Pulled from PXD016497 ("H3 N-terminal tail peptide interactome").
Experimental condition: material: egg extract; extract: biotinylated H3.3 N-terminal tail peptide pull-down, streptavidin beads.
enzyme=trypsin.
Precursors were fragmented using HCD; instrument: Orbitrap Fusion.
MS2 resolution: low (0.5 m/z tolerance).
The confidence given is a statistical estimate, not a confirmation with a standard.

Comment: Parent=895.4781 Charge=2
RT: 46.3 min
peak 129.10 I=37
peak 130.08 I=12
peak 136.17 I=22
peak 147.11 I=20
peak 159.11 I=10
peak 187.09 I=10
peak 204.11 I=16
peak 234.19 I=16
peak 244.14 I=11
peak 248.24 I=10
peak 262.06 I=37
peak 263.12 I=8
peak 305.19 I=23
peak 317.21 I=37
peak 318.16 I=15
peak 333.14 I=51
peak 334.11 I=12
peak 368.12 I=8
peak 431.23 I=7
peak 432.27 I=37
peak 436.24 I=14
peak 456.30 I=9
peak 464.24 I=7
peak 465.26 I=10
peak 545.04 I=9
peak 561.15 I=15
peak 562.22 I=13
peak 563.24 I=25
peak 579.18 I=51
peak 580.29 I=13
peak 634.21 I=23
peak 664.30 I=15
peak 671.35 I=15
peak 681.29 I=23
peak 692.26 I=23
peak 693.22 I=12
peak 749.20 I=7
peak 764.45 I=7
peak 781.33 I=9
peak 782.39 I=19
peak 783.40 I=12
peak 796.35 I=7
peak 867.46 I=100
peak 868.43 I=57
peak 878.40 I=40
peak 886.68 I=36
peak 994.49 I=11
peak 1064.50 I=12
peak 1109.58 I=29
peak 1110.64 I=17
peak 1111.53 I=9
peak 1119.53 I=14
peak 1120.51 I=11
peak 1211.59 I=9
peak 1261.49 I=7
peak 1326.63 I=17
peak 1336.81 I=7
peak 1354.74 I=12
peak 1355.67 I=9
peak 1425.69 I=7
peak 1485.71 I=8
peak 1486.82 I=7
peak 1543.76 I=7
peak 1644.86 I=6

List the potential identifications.
SVTNLRPLLDSGTMGTK
Certainty: confident, 99%

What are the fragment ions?
- 147.11: y1
- 248.24: y2
- 305.19: y3
- 436.24: y4
- 681.29: y7
- 796.35: y8
- 1119.53: y11
- 187.09: b2
- 671.35: b6
- 994.49: b9
- 1109.58: b10
- 1354.74: b13
- 129.10: y1-H2O
- 664.30: y7-NH3
- 1336.81: b13-H2O
- 159.11: a2
- 886.68: prec-H2O++
- 1110.64: b10 isotope
- 1120.51: y11 isotope
- 1355.67: b13 isotope

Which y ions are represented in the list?
y1, y2, y3, y4, y7, y8 and y11.